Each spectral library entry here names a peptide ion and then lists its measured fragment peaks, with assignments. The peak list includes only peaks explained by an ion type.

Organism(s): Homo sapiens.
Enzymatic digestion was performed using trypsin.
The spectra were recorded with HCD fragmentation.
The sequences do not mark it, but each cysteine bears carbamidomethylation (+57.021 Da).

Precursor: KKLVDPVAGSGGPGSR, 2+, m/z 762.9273
175.119 2 y1
240.171 1 b2-NH3
257.197 16 b2
341.255 2 int(KLV)
352.269 6 b3-H2O
370.282 11 b3
399.199 2 y4-NH3
416.225 2 y4
451.341 2 b4-H2O
456.282 7 int(KLVD)
469.351 13 b4
566.368 2 b5-H2O
584.378 59 b5
617.301 2 y7
674.318 9 y8
698.877 14 y15²⁺
699.380 16 y15²⁺+i
745.361 8 y9
753.925 5 p-H2O²⁺
754.420 7 p-NH3²⁺
780.496 2 b7
851.540 3 b8
941.479 100 y11
1056.509 28 y12
1155.569 16 y13
1268.650 22 y14
Certainty: 99%